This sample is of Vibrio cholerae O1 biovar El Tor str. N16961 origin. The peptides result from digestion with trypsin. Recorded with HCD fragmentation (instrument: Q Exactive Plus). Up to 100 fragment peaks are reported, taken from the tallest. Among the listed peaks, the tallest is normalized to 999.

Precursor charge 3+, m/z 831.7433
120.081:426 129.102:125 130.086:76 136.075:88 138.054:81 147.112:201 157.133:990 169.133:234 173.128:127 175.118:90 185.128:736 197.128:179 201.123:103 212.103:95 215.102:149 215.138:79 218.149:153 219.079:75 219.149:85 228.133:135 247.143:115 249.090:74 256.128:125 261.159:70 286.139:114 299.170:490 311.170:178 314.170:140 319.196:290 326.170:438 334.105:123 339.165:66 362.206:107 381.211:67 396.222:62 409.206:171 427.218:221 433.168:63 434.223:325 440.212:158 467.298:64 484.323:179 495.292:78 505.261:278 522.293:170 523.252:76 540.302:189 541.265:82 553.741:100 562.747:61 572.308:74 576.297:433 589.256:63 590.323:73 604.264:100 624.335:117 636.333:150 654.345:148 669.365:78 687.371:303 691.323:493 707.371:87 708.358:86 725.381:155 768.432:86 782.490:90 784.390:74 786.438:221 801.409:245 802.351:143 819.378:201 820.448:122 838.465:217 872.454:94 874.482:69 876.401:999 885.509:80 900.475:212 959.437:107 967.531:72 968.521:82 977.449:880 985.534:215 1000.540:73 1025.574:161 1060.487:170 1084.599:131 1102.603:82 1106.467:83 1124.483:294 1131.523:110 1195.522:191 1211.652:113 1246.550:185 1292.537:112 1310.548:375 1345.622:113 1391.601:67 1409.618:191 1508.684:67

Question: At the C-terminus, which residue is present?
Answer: Lysine, i.e. K.

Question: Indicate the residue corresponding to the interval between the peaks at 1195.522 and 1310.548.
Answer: Measured gap 115.026 versus residue mass 115.027: a match to aspartate (D).

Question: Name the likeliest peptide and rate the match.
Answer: AINPVETLFVVDAM[+15.9949]TGQDAADTAK (high)

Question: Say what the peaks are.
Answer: 120.081 is imm(F); 129.102 is y1-H2O; 130.086 is y1-NH3; 147.112 is y1; 157.133 is a2; 169.133 is PV-CO internal; 185.128 is b2; 197.128 is PV internal; 201.123 is y2-NH3; 212.103 is NP internal; 215.102 is VD internal; 215.138 is TL internal; 218.149 is y2; 219.079 is AM[+15.9949] internal; 219.149 is FV-CO internal; 228.133 is IN internal; 247.143 is FV internal; 249.090 is M[+15.9949]T internal; 261.159 is LF internal; 286.139 is VDA internal; 299.170 is b3; 311.170 is NPV internal; 314.170 is VVD internal; 319.196 is y3; 326.170 is PVE internal; 334.105 is DAM[+15.9949] internal; 362.206 is TLF internal; 396.222 is b4; 427.218 is PVET internal; 434.223 is y4; 440.212 is NPVE internal; 467.298 is a5; 495.292 is b5; 505.261 is y5; 540.302 is PVETL internal; 553.741 is y11-H2O^2+; 562.747 is y11^2+; 576.297 is y6; 589.256 is y12-H2O^2+; 624.335 is b6; 687.371 is PVETLF internal; 691.323 is y7; 707.371 is b7-H2O; 708.358 is b7-NH3; 725.381 is b7; 802.351 is y8-NH3; 819.378 is y8; 820.448 is b8-H2O; 838.465 is b8; 876.401 is y9; 959.437 is y10-H2O; 977.449 is y10; 985.534 is b9; 1060.487 is y11-CH4SO; 1084.599 is b10; 1106.467 is y11-H2O; 1124.483 is y11; 1131.523 is y12-CH4SO; 1195.522 is y12; 1246.550 is y13-CH4SO; 1292.537 is y13-H2O; 1310.548 is y13; 1345.622 is y14-CH4SO; 1391.601 is y14-H2O; 1409.618 is y14; 1508.684 is y15

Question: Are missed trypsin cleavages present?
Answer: No.

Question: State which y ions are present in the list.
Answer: y1, y2, y3, y4, y5, y6, y7, y8, y9, y10, y11, y12, y13, y14 and y15.

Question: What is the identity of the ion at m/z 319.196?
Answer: Peak m/z 319.196 -> y3: the last 3 residues (TAK), charge 1+.